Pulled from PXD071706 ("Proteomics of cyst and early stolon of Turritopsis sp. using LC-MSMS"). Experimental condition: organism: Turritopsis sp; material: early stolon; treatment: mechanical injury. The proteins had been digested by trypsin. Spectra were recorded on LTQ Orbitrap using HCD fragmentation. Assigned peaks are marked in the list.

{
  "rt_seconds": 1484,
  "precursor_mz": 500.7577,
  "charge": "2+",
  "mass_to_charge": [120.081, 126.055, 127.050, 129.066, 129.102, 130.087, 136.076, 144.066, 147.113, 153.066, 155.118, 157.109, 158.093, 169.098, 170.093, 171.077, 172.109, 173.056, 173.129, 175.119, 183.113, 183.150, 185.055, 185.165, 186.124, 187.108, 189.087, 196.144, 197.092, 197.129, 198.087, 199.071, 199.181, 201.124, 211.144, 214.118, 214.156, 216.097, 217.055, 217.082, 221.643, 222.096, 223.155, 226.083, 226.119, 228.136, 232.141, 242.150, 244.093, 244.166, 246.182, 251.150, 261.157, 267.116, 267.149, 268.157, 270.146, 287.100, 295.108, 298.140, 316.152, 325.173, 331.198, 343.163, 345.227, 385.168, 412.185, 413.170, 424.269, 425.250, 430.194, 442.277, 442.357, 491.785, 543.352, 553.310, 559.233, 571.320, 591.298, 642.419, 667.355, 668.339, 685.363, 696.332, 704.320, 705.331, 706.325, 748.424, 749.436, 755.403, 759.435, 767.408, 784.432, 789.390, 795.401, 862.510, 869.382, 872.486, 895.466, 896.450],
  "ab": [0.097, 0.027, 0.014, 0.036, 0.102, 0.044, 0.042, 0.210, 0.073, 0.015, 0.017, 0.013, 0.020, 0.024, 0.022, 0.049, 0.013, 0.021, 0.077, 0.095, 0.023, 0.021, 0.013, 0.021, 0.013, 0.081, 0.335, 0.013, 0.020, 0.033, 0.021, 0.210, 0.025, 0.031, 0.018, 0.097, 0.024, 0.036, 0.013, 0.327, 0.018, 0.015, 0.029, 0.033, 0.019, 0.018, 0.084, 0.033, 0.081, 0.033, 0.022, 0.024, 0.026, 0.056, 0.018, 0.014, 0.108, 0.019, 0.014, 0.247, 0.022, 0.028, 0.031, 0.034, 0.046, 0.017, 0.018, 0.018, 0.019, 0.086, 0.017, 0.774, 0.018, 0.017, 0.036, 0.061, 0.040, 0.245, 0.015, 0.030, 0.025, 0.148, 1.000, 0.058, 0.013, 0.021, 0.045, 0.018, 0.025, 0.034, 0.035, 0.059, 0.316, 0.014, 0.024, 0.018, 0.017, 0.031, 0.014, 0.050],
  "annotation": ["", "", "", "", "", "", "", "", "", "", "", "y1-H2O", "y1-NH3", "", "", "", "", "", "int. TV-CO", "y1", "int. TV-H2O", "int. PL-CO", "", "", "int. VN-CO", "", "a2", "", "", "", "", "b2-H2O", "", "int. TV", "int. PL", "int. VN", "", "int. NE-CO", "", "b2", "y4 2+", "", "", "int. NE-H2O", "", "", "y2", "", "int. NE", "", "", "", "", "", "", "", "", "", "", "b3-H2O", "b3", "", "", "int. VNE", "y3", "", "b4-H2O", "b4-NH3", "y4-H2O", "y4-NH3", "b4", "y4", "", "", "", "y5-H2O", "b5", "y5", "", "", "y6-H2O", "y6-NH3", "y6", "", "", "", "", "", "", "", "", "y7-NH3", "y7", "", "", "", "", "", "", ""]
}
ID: DTVNEPLGR
ID confidence: 50%
Close rivals: DTVNEPIGR [50%]